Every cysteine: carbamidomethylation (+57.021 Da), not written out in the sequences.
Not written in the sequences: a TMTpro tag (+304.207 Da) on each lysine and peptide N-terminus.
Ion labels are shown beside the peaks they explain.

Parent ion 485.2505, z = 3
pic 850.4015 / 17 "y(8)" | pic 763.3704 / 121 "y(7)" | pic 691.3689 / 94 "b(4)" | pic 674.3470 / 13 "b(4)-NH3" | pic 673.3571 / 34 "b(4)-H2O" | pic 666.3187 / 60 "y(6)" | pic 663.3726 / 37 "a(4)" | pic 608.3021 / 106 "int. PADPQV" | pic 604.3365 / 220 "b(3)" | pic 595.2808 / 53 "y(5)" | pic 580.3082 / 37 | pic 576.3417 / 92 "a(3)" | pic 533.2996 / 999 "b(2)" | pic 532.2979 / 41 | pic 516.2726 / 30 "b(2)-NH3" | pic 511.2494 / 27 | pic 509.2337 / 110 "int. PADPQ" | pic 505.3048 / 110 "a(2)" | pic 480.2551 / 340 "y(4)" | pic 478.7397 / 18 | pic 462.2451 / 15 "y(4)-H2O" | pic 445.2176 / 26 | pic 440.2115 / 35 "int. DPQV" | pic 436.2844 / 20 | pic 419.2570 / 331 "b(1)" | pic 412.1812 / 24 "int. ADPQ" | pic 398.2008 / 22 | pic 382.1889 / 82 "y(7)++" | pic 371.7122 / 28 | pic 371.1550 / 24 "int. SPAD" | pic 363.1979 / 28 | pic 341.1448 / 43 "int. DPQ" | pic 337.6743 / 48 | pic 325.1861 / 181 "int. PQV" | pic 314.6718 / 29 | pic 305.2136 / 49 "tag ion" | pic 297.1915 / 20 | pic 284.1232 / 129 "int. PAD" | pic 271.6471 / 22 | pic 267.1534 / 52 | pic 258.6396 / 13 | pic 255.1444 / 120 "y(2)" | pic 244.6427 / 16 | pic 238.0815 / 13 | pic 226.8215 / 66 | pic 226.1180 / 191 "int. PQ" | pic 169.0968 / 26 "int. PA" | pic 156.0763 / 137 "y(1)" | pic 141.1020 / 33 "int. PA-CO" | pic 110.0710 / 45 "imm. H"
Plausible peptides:
- NNASPADPQVH	99%
Mods: only the fixed ones
Molecular formula: C55[13C]7H97N17[15N]2O21
Precursor neutral mass: 1452.730 Da

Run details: Enzyme: trypsin. Measurements were performed with Orbitrap Fusion Lumos as the instrument.